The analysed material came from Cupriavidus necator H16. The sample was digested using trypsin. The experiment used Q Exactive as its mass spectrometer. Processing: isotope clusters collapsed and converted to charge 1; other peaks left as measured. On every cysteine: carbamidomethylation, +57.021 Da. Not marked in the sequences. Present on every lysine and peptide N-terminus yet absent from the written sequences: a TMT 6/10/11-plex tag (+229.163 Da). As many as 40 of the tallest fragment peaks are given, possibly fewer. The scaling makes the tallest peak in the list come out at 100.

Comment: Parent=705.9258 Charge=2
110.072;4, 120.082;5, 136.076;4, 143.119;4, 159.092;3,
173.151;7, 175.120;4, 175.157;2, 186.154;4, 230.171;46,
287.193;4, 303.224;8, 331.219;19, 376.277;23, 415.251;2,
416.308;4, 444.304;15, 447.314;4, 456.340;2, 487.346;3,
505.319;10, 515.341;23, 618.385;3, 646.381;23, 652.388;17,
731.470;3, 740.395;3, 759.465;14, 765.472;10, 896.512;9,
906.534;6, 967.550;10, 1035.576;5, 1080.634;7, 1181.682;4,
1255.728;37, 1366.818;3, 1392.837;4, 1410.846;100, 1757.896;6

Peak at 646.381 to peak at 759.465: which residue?
The match is leucine or isoleucine (L/I): gap 113.084, residue mass 113.084.

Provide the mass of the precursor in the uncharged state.
1409.837 Da; that is (m/z − 1.00728) times 2.

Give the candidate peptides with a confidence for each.
TLAMIFEK (very strong, 99%)

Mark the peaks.
120.082 immonium F, 230.171 tag ion, 303.224 a1, 331.219 b1, 376.277 y1, 416.308 a2, 444.304 b2, 487.346 a3, 505.319 y2, 515.341 b3, 618.385 a4, 646.381 b4, 652.388 y3, 731.470 a5, 759.465 b5, 765.472 y4, 896.512 y5, 906.534 b6, 967.550 y6, 1035.576 b7, 1080.634 y7, 1410.846 prec

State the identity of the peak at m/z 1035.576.
Ion: b7. m/z: 1035.576. Corresponds to the first 7 residues (TLAMIFE), charge 1+.

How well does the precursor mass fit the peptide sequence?
Calculated m/z: 705.9252; error: +0.9 ppm.

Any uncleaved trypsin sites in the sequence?
Missed cleavages: none.